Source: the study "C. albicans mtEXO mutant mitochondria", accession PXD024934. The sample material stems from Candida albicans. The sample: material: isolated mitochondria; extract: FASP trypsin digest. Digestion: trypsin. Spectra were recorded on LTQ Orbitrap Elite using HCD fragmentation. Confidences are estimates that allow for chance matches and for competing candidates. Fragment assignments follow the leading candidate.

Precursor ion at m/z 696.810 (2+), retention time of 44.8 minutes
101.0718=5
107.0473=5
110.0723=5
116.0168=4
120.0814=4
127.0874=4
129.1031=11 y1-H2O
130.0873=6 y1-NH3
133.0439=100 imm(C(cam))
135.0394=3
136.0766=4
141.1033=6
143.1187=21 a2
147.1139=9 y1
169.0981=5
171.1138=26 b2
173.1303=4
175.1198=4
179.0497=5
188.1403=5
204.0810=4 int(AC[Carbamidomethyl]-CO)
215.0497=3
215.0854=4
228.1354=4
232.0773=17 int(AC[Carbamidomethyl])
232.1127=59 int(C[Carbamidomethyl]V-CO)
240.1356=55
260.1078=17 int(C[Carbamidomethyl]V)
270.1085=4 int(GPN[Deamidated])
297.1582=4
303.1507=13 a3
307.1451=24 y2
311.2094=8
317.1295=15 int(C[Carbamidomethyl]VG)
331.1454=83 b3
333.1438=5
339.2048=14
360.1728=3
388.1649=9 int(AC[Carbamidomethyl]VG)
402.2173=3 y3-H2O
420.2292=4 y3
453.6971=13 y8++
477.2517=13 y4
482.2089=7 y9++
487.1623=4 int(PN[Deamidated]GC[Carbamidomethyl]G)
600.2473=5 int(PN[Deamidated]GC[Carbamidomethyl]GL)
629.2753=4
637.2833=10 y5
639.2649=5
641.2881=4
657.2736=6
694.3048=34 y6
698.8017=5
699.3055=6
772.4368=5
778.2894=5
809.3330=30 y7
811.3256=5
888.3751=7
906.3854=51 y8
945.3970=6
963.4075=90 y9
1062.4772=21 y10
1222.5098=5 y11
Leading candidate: VAC[Carbamidomethyl]VGPN[Deamidated]GC[Carbamidomethyl]GLC[Carbamidomethyl]K (0.99)
Chemical formula: C55H93N17O19S3
Calculated mass: 1391.5996 Da
Matched intensity: 76%
Bonds covered: 11 of 12
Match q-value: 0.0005
Source protein: Adh5p (ADH5, A0A1D8PS45)
Protein positions: 87-99
Taxon: Candida albicans